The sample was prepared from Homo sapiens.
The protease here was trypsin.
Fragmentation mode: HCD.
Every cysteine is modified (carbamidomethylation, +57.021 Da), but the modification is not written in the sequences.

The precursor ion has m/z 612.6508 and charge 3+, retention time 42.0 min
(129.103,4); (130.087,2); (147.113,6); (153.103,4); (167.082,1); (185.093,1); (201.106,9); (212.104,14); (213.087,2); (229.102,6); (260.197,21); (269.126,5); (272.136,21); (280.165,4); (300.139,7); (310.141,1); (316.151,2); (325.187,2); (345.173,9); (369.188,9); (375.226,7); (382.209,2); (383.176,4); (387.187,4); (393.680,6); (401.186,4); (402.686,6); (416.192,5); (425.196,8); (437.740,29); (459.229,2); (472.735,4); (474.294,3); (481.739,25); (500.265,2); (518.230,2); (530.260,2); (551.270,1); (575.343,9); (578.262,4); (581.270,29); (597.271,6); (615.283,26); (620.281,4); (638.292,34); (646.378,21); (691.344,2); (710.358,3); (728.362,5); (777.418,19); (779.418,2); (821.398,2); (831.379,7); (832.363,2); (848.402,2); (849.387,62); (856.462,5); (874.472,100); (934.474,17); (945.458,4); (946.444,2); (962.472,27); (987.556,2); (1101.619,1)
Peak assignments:
y1 147.113
y2 260.197
y3 375.226
y4 474.294
y5 575.343
y6 646.378
y7 777.418
y8 874.472
y8 2+ 437.740
y9 987.556
b2 272.136
b3 369.188
b5 581.270
b6 638.292
b8 849.387
b8 2+ 425.196
b9 962.472
b9 2+ 481.739
y1-H2O 129.103
y1-NH3 130.087
y8-H2O 856.462
b6-H2O 620.281
b8-H2O 831.379
b8-NH3 832.363
b8-H2O 2+ 416.192
b9-H2O 2+ 472.735
a8 821.398
a9 934.474
internal DP-CO 185.093
internal PM-CO 201.106
internal PN 212.104
internal DP 213.087
internal PM 229.102
internal GPN 269.126
internal PMA 300.139
internal DPP 310.141
internal TVD 316.151
internal PNL 325.187
internal GPNL 382.209
internal ATVD 387.187
internal PMAT 401.186
internal PPN[Deamidated]GPN 578.262
internal PMATVD 615.283
Hits: {"RDPPN[Deamidated]GPNLPMATVDIK": "99%"}
PTMs: deamidation on N5 | Theoretical neutral mass: 1834.9247 Da | Explained intensity: 89% | Bond coverage: 13 of 16 | Taxon: Homo sapiens | Observed mass: 1834.931 Da